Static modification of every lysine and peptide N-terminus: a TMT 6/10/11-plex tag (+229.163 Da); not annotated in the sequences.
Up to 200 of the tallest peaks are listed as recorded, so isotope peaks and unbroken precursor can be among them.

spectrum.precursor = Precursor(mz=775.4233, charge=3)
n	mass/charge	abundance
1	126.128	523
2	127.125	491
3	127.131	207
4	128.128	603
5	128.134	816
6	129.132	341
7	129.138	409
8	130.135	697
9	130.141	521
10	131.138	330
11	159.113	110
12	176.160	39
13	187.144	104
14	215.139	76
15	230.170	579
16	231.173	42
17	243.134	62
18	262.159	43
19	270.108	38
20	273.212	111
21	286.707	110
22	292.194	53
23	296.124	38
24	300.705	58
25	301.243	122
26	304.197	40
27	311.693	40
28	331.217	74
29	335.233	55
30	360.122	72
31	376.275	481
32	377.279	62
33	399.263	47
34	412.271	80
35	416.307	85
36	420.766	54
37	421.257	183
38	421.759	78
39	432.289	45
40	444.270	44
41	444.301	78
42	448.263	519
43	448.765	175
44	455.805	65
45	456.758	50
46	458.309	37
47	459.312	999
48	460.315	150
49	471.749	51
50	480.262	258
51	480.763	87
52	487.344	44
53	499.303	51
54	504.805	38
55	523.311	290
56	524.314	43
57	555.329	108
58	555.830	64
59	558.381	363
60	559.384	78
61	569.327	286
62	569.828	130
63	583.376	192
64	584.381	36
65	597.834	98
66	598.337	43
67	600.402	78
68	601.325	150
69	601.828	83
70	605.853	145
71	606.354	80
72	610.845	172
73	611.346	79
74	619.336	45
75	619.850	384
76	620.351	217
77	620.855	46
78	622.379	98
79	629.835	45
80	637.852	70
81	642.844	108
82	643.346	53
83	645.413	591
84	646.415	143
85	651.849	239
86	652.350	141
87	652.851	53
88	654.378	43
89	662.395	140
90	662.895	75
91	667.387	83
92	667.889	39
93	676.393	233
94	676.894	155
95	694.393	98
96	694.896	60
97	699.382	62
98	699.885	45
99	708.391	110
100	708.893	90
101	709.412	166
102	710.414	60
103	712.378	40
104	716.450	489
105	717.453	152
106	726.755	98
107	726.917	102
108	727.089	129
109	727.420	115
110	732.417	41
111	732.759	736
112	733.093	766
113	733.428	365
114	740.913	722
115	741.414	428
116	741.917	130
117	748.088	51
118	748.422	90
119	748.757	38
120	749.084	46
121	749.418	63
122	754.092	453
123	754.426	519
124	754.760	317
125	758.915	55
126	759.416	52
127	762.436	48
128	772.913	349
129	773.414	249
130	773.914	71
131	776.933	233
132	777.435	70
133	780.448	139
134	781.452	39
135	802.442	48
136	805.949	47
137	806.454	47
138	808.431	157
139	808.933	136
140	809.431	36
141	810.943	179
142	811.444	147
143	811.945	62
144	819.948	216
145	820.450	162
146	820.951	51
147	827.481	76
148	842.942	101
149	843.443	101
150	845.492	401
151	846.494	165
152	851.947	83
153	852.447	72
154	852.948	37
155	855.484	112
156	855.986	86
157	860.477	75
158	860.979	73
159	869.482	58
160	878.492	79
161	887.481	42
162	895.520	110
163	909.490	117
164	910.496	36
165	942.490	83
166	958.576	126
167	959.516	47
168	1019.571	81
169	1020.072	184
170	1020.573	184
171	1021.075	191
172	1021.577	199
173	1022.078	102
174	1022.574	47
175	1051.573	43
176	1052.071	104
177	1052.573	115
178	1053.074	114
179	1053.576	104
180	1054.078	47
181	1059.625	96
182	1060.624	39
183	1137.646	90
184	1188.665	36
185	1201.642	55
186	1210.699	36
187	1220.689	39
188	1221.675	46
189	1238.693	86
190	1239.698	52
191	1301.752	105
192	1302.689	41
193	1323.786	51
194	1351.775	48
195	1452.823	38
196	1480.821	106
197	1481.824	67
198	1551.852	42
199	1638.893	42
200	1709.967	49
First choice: TIRPM[Oxidation]DIETIEASVM[Oxidation]K
ID confidence: 99%
Modified residues: oxidation on M5 and oxidation on M15
Error: -2.2 ppm
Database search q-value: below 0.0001
Measured neutral mass: 2323.248 Da
Fragment ions: 126.128 (reporter), 127.125 (reporter), 127.131 (reporter), 128.128 (reporter), 128.134 (reporter), 129.132 (reporter), 129.138 (reporter), 130.135 (reporter), 130.141 (reporter), 131.138 (reporter), 230.170 (cleaved tag), 231.173 (cleaved tag iso1), 262.159 (y2^2+), 292.194 (b3-17^2+), 300.705 (b3^2+), 311.693 (y3^2+), 331.217 (b1), 360.122 (int(PM[Oxidation]D)), 376.275 (y1), 377.279 (y1 iso1), 416.307 (a2), 444.301 (b2), 459.312 (y2-64), 460.315 (y2-64 iso1), 471.749 (b6-17^2+), 480.262 (b6^2+), 480.763 (b6^2+ iso1), 523.311 (y2), 524.314 (y2 iso1), 558.381 (y3-64), 559.384 (y3-64 iso1), 583.376 (b3-17), 584.381 (b3-17 iso1), 600.402 (b3), 601.325 (b8^2+), 601.828 (b8^2+ iso1), 622.379 (y3), 642.844 (b9-18^2+), 643.346 (b9-18^2+ iso1), 645.413 (y4-64), 646.415 (y4-64 iso1), 651.849 (b9^2+), 652.350 (b9^2+ iso1), 652.851 (b9^2+ iso2), 699.382 (b10-18^2+), 699.885 (b10-18^2+ iso1), 708.391 (b10^2+), 708.893 (b10^2+ iso1), 709.412 (y4), 710.414 (y4 iso1), 716.450 (y5-64), 717.453 (y5-64 iso1), 754.092 (precursor-64^3+), 754.426 (precursor-64^3+ iso1), 754.760 (precursor-64^3+ iso2), 762.436 (y5-18), 772.913 (b11^2+), 773.414 (b11^2+ iso1), 773.914 (b11^2+ iso2), 780.448 (y5), 781.452 (y5 iso1), 808.431 (b12^2+), 808.933 (b12^2+ iso1), 809.431 (b12^2+ iso2), 842.942 (b13-18^2+), 843.443 (b13-18^2+ iso1), 845.492 (y6-64), 846.494 (y6-64 iso1), 851.947 (b13^2+), 852.447 (b13^2+ iso1), 852.948 (b13^2+ iso2), 895.520 (b6-64), 909.490 (y6), 910.496 (y6 iso1), 942.490 (b6-17), 958.576 (y7-64), 959.516 (b6), 1059.625 (y8-64), 1060.624 (y8-64 iso1), 1137.646 (b8-64), 1188.665 (y9-64), 1201.642 (b8), 1238.693 (b9-64), 1239.698 (b9-64 iso1), 1301.752 (y10-64), 1302.689 (b9), 1351.775 (b10-64), 1480.821 (b11-64), 1481.824 (b11-64 iso1), 1551.852 (b12-64), 1638.893 (b13-64)

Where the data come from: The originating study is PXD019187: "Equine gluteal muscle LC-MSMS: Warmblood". The biological material was derived from Equus caballus. Snap-frozen gluteal muscle in RIPA buffer; FASP trypsin digest; C18 desalting; TMT10 labelling, pooled; OFFGEL fractionation into 12 fractions; EASY-nLC 1200 C18 nano-LC; Q Exactive HF-X, top 20 HCD. Experimental condition: strain: Warmblood; material: gluteus medius muscle; mixed groups: myofibrillar myopathy and control horses in one TMT10 set; extract: RIPA buffer protein extract, tryptic peptides. The peptides come from proteins digested with trypsin.